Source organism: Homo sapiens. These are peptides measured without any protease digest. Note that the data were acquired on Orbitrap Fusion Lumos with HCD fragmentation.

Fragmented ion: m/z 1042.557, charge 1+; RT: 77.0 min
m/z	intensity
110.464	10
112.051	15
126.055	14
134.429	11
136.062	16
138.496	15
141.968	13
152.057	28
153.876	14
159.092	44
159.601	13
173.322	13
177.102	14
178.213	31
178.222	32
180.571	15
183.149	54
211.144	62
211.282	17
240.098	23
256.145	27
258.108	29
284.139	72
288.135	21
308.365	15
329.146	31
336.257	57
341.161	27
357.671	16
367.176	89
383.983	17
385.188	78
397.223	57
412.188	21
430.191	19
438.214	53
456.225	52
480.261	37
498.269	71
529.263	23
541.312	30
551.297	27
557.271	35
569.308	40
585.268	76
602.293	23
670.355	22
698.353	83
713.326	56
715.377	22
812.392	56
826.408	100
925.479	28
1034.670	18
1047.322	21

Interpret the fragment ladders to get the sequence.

The 1+ precursor ion, m/z 1042.557, has neutral mass 1041.550 Da.

The b series is read from the N-terminus and starts from a proton (1.007):
b2 211.144: +210.137 = a gap consistent with L/I + P
b3 397.223: +186.079 = W
b4 498.269: +101.046 = T
b5 569.308: +71.039 = A
b6 698.353: +129.045 = E
b7 826.408: +128.055 = Q
b8 925.479: +99.071 = V
Last b -> MH+ - H2O (whole peptide): 99.07 = V

Sequence with mass gaps: (210.137 Da)WTAEQVV.

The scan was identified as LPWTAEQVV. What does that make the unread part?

Gap 210.137 -> LP (210.137)
Peptide mass: 1041.549 Da (calculated).

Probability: 0.99
Peak assignments: imm(W) = 159.092; a2 = 183.149; b2 = 211.144; internal-AEQ = 329.146; internal-PWT-H2O = 367.176; internal-PWT = 385.188; b3 = 397.223; internal-TAEQ = 430.191; internal-PWTA = 456.225; b4-H2O = 480.261; b4 = 498.269; a5 = 541.312; b5-H2O = 551.297; b5 = 569.308; internal-PWTAE = 585.268; a6 = 670.355; b6 = 698.353; internal-PWTAEQ = 713.326; b7 = 826.408; b8 = 925.479